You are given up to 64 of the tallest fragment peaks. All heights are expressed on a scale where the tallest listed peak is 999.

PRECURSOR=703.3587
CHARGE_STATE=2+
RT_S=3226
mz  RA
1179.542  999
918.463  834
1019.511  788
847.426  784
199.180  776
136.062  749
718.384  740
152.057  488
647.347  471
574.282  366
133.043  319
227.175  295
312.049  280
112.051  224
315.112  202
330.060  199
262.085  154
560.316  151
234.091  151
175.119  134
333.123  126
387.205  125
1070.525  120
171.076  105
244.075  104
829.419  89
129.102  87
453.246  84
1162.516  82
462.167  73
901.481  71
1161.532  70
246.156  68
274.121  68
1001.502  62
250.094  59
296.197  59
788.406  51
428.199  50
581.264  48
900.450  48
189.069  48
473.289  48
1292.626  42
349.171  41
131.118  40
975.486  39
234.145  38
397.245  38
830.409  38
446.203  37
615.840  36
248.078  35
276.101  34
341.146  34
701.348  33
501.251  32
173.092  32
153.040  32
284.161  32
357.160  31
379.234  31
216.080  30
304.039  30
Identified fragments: 175.119 y1 | 246.156 y2 | 560.316 y5 | 647.347 y6 | 718.384 y7 | 847.426 y8 | 918.463 y9 | 1019.511 y10 | 1179.542 y11 | 1292.626 y12 | 227.175 b2 | 387.205 b3 | 829.419 y8-18 | 900.450 y9-18 | 1001.502 y10-18 | 501.251 y10-18^2 | 1161.532 y11-18 | 1162.516 y11-17 | 581.264 y11-18^2 | 199.180 a2 | 173.092 int(TA) | 234.091 int(C[Carbamidomethyl]T-28) | 244.075 int(C[Carbamidomethyl]T-18) | 262.085 int(C[Carbamidomethyl]T) | 274.121 int(IC[Carbamidomethyl]) | 315.112 int(C[Carbamidomethyl]TA-18) | 333.123 int(C[Carbamidomethyl]TA) | 462.167 int(C[Carbamidomethyl]TAE) | 133.043 imm. C(cam)
Peptide call: IIC[Carbamidomethyl]TAEASSNLAR
Posterior probability: 0.99
Next best: none
Formula: C57H100N18O21S
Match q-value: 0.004
From protein: Glutamyl-tRNA(Gln) amidotransferase subunit A (gatA, A0AAI8MKQ4)
Location: 282-294
Specificity: one end was not made by the enzyme
Order taken from the database: S9-L11

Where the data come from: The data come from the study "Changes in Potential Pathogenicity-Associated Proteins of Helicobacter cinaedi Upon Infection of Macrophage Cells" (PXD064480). Species: Helicobacter cinaedi CCUG 18818 = ATCC BAA-847. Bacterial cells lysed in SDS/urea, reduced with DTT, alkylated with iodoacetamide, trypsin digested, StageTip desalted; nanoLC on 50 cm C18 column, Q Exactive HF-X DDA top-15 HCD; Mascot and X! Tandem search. Conditions of this sample: strain: ATCC BAA-847. Proteolysis: trypsin.